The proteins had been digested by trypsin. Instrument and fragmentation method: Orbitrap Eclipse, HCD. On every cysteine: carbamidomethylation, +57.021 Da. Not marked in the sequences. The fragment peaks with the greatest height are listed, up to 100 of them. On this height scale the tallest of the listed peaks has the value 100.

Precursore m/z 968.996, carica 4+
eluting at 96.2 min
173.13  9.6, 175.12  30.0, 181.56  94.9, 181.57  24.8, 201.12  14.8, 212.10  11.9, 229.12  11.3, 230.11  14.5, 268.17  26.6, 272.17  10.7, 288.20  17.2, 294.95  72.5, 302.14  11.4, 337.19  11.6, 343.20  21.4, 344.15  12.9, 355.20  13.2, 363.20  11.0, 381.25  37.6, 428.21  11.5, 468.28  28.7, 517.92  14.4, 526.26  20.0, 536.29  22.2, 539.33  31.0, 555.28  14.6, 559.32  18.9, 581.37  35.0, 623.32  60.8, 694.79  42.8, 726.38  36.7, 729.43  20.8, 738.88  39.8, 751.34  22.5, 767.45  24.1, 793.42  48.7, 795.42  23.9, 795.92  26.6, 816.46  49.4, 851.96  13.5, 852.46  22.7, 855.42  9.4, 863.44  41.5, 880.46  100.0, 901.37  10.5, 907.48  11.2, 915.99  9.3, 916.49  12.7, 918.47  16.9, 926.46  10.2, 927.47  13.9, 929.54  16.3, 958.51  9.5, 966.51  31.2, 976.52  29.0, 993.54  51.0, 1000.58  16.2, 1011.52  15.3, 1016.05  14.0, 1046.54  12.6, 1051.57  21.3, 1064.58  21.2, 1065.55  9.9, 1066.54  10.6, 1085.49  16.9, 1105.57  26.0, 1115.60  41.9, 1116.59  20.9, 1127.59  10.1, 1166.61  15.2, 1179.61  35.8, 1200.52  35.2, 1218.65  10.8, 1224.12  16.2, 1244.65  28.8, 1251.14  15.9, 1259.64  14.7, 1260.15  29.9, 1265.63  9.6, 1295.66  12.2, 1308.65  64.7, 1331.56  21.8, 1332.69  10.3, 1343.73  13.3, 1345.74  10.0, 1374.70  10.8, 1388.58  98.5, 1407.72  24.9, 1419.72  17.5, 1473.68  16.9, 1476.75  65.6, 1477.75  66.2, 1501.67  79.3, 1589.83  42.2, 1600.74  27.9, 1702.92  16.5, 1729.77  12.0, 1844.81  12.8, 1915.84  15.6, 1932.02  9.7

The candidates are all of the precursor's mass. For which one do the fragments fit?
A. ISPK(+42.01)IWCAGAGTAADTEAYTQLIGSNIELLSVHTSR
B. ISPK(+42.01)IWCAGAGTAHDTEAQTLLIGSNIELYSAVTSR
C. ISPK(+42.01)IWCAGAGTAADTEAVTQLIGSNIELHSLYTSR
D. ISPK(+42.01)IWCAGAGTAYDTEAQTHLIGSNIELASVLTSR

C
Ion matches (b and y): 12 for A, 8 for B, 28 for C and 8 for D.

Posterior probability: 99%
Labelled peaks:
mz,ion
173.13,a2
175.12,y1
201.12,b2
212.10,internal AGT-18
230.11,internal AGT
302.14,internal TEA
337.19,internal SPK(+42.01)-18
343.20,internal TQL
355.20,internal SPK(+42.01)
363.20,y3
381.25,internal PK(+42.01)I
468.28,b4
526.26,y4
555.28,b10-17^2
581.37,b5
726.38,y6
738.88,y13^2
767.45,b6
795.42,y14^2
795.92,y14^2 iso1
851.96,y15^2
852.46,y15^2 iso1
863.44,y7
907.48,y16-17^2
915.99,y16^2
916.49,y16^2 iso1
958.51,y8-18
966.51,y17^2
976.52,y8
1016.05,y18^2
1051.57,y19^2
1105.57,y9
1166.61,y21^2
1218.65,y10
1224.12,y22^2
1251.14,y23-17^2
1259.64,y23^2
1260.15,y23^2 iso1
1332.69,y11
1419.72,y12
1476.75,y13
1477.75,y13 iso1
1589.83,y14
1702.92,y15
1932.02,y17